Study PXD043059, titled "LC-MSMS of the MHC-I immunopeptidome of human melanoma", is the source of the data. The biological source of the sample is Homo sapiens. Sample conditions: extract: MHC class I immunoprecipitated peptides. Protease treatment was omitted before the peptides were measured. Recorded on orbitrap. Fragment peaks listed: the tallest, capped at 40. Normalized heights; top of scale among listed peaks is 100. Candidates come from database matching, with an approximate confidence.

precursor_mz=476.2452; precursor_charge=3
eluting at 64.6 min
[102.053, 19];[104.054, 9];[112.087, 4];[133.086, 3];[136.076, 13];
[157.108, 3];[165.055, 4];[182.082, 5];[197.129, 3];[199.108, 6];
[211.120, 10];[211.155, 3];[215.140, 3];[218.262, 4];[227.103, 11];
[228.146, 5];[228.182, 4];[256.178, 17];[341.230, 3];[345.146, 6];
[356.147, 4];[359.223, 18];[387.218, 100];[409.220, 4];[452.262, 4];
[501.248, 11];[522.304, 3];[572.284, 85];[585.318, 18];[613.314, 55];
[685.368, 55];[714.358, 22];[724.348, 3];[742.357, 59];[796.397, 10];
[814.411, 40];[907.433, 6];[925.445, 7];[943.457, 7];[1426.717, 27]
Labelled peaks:
104.054 immonium M
112.087 immonium R-NH3
136.076 immonium Y
182.082 y1
199.108 PE-CO internal
227.103 PE internal
228.146 AR internal
228.182 a2
256.178 b2
341.230 IAR internal
345.146 y2
356.147 PEE internal
359.223 a3
387.218 b3
501.248 y3
572.284 y4
585.318 a5
613.314 b5
685.368 y5
714.358 a6
724.348 b6-H2O
742.357 b6
796.397 y6-H2O
814.411 y6
925.445 y7-H2O
943.457 y7
1426.717 prec
Likeliest peptide: RVMPEEIARYY, 0.99
PTMs: none
Formula: C64H99N17O18S
Monoisotopic mass: 1425.7075 Da
Matched intensity: 90%
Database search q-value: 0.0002
Species: Homo sapiens